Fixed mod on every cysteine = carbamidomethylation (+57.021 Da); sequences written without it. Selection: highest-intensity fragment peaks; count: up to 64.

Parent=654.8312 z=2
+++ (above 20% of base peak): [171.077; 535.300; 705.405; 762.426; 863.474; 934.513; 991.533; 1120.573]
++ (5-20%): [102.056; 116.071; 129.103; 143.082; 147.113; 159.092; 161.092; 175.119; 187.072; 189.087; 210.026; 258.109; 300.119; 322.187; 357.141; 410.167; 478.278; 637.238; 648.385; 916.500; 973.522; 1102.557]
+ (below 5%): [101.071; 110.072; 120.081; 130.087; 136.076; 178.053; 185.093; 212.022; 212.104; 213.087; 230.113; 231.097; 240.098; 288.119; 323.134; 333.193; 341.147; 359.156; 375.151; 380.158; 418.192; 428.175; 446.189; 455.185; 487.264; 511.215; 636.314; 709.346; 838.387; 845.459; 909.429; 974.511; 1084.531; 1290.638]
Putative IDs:
1. STEGATGGIGGVFR [99%]
Theoretical neutral mass: 1307.6470 Da | Mass error: +0.7 ppm | Bond coverage: 11 of 13 | Taxon: Acanthamoeba castellanii | Neutral mass: 1307.648 Da | Order not shown by the fragments: S1-T2, G11-V12
Fragment assignments:
102.056: imm E
120.081: imm F
161.092: a2
171.077: b2-H2O
175.119: y1
187.072: EG internal
189.087: b2
212.104: GAT-H2O internal
213.087: TE-H2O internal
230.113: GAT internal
231.097: TE internal
240.098: EGA-H2O internal
258.109: EGA internal
288.119: TEG internal
300.119: b3-H2O
322.187: y2
357.141: b4-H2O
359.156: TEGA internal
375.151: b4
418.192: a5
428.175: b5-H2O
446.189: b5
478.278: y4
487.264: y11-H2O 2+
535.300: y5
648.385: y6
705.405: y7
762.426: y8
845.459: y9-H2O
863.474: y9
916.500: y10-H2O
934.513: y10
973.522: y11-H2O
974.511: y11-NH3
991.533: y11
1102.557: y12-H2O
1120.573: y12

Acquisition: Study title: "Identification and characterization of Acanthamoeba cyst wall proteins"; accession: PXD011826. Organism(s): Acanthamoeba castellanii str. Neff. Proteomic identification of cyst wall proteins of Acanthamoeba castellanii from purified mature cyst walls. Biological replicates were digested in solution or in gel with trypsin or chymotrypsin and analysed by LC-MS/MS to identify lectin families. Recorded for this sample: strain: Neff; material: purified mature cyst walls. Digested with trypsin.